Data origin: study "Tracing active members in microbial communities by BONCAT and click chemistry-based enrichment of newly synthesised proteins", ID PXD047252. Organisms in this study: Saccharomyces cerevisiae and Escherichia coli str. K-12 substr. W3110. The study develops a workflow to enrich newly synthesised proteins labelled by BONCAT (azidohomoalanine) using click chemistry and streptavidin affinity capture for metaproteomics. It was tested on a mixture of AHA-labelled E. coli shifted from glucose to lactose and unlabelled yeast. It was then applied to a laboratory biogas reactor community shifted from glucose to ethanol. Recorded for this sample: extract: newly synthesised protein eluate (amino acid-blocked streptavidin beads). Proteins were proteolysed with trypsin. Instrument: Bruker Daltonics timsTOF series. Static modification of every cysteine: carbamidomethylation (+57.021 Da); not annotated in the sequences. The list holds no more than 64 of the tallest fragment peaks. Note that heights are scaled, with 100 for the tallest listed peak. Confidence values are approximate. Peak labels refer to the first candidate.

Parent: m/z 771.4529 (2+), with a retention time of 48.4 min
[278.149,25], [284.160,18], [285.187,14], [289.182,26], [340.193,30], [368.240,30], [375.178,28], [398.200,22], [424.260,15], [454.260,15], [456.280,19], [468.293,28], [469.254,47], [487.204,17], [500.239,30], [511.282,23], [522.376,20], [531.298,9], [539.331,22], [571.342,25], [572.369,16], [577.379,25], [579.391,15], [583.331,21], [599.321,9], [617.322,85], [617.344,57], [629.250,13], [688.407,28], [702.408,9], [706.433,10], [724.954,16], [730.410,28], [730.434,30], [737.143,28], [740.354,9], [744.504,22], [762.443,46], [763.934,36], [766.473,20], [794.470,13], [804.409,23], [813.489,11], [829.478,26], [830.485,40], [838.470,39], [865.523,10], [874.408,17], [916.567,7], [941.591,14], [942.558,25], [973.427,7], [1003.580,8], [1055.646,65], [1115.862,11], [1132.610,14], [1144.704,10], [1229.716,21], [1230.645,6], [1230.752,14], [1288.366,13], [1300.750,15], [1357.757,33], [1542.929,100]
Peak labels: 278.149 y2 +KM, 617.322 y5 +PIE, 730.410 y6 +L, 829.478 y7 +V, 942.558 y8 +L, 1055.646 y9 +I, 1229.716 y11 +SS, 1300.750 y12 +A, 1357.757 y13 +G, 599.321 y5-18, 794.470 b9-18, 688.407 b14-17^2, 762.443 prec-18^2
Sequences that fit:
1. ALGASSILVLPIEKM (99%)
PTMs: none | Mass error: +0.9 ppm | Matched intensity: 27% | Cleavages seen: 9 of 14 | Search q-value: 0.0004 | Measured neutral mass: 1540.891 Da | Termini: one end was not made by the enzyme